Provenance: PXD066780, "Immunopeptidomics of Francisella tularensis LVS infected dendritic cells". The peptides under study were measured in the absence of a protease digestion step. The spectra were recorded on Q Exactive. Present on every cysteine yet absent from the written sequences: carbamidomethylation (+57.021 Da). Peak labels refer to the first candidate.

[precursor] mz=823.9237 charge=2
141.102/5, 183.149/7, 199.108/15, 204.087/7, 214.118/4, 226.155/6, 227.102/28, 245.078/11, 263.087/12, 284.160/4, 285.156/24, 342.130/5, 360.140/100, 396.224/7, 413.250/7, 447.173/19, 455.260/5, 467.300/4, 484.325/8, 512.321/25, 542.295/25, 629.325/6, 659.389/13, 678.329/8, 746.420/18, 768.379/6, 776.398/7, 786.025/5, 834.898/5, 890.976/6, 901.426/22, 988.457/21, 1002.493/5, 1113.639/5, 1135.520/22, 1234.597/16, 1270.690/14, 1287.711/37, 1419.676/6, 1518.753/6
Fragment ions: 263.09 y(2) +ED, 360.14 y(3) +P, 447.17 y(4) +S, 901.43 y(9), 988.46 y(10) +S, 1135.52 y(11) +F, 1234.60 y(12) +V, 1419.68 y(14) +NA, 1518.75 y(15) +V, 413.25 b(4), 512.32 b(5) +V, 659.39 b(6) +F, 746.42 b(7) +S, 1113.64 b(11), 1287.71 b(13) +SS, 245.08 y(2)-H2O, 342.13 y(3)-H2O, 396.22 b(4)-NH3, 1270.69 b(13)-NH3, 484.33 a(5), 199.11 internal PE-CO, 214.12 internal VN, 226.16 internal PK, 227.10 internal PE, 285.16 internal VNA, 455.26 internal PKAAS, 542.30 internal PKAASS
Proposed peptides:
1) KVNAVFSPKAASSPED (99%)
Elemental formula: C72H115N19O25
Theoretical neutral mass: 1645.8312 Da
Precursor mass error: +1.0 ppm
Share of listed intensity explained: 87%
Cleavages seen: 10 of 15
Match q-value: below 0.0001
From protein: MyoD family inhibitor domain-containing protein (Mdfic, Q8BX65)
Position in protein: 151-166
Neutral mass: 1645.833 Da
Stretches of unproven order: N3-A4, P8-A11, E15-D16